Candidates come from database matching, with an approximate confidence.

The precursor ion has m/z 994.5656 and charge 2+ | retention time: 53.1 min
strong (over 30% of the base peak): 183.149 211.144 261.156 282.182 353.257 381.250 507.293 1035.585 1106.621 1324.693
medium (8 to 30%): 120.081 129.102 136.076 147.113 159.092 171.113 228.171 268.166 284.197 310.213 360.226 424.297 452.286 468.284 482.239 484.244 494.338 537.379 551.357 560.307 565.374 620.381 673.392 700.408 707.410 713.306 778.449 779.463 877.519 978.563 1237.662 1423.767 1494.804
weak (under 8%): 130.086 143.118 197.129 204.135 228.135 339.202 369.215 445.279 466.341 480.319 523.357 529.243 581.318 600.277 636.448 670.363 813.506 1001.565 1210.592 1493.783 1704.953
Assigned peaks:
- F immonium, 120.08
- y1-H2O, 129.10
- y1-NH3, 130.09
- a2, 143.12
- y1, 147.11
- b2, 171.11
- int IP-CO, 183.15
- y2, 204.14
- int IP, 211.14
- y3, 261.16
- int GIP, 268.17
- int PLA, 282.18
- b3, 284.20
- a4, 353.26
- y4, 360.23
- b4, 381.25
- a5, 466.34
- int PLAVS, 468.28
- b5, 494.34
- y5, 507.29
- a6, 537.38
- b6, 565.37
- y6, 620.38
- y7, 707.41
- y8, 778.45
- y9, 877.52
- y10, 978.56
- y11, 1035.59
- y12, 1106.62
- y13, 1237.66
- y14, 1324.69
- y15, 1423.77
- y16, 1494.80
- y18, 1704.95
Peptide call: LGIPLAVSMAGTVASLFVGGK, probability 99%
Formula: C91H154N22O25S
Error: -0.5 ppm
Order not shown by the fragments: L1-G2

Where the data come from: The digesting enzyme was trypsin. The instrument in this experiment was Q Exactive HF; ions were fragmented by HCD.